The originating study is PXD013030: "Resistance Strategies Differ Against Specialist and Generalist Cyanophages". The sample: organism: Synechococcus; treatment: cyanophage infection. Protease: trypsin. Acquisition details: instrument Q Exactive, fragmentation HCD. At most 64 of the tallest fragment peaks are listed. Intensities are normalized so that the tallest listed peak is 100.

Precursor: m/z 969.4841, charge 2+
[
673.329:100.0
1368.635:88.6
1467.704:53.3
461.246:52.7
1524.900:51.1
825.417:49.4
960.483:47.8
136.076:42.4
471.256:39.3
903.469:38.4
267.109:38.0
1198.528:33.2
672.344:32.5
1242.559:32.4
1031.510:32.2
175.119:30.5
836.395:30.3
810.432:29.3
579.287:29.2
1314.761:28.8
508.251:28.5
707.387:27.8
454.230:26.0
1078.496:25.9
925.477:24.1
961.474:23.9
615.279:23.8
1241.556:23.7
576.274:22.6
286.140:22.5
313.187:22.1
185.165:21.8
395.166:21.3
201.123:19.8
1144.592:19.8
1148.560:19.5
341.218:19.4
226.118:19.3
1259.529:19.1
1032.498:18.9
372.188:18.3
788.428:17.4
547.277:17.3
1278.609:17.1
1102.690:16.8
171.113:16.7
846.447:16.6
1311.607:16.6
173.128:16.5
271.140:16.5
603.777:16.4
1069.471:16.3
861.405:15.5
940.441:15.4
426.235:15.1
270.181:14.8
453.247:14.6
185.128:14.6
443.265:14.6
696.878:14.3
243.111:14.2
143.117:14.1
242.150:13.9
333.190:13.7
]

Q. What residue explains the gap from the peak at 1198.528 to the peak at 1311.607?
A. The spacing comes out at 113.079. That corresponds to leucine or isoleucine (L/I), residue mass 113.084.

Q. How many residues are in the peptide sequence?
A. It contains 18 residues.

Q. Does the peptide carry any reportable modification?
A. The answer is no.

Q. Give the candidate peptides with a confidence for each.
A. SLGNVVGLEEDPLSMYSK, 99%

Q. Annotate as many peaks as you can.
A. 1368.635: y12, 1467.704: y13, 825.417: y7, 960.483: precursor-H2O^2, 136.076: imm Y, 471.256: b5, 1198.528: y10, 454.230: b5-NH3, 615.279: y5, 313.187: int NVV, 201.123: b2, 372.188: b4, 1311.607: y11, 173.128: a2, 271.140: int GNV, 940.441: y8, 270.181: int VGL, 453.247: b5-H2O

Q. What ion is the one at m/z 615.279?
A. That peak, m/z 615.279, is y5: the last 5 residues (SMYSK), charge 1+.